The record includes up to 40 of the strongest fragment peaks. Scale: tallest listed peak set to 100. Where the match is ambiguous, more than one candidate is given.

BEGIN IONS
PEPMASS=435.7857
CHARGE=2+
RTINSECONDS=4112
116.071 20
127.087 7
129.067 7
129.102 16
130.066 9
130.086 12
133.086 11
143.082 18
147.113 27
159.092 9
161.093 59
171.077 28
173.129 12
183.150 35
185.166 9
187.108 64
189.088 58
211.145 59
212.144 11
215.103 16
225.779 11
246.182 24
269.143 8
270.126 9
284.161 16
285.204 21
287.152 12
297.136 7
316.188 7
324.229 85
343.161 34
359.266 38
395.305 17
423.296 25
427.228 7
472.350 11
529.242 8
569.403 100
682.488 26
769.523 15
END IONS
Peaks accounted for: 147.113 = y1; 246.182 = y2; 359.266 = y3; 472.350 = y4; 569.403 = y5; 285.204 = y5 2+; 682.488 = y6; 769.523 = y7; 189.088 = b2; 129.102 = y1-H2O; 130.086 = y1-NH3; 171.077 = b2-H2O; 284.161 = b3-H2O; 161.093 = a2; 183.150 = internal-LP-CO; 211.145 = internal-LP; 324.229 = internal-LPI; 423.296 = internal-PILV
Likeliest peptide: TSLPILVK
Match probability: 99%
Mods: none | Precursor error: -2.0 ppm | Matched intensity: 68% | Backbone bonds with an ion: 7 of 7 | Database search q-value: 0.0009 | Peptide ends: one end was not made by the enzyme | Order not fixed by the main ion series: none

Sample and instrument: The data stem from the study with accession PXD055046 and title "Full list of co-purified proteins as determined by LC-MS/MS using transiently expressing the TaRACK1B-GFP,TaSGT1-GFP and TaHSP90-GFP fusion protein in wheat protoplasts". Sample source (organism): Triticum aestivum. Sample details: material: protoplasts; genotype: transient expression of TaSGT1-GFP; treatment: bait TaSGT1-GFP; time: 16 h after transfection; extract: immunoprecipitation eluate. The peptides result from digestion with trypsin. Fragmented using HCD.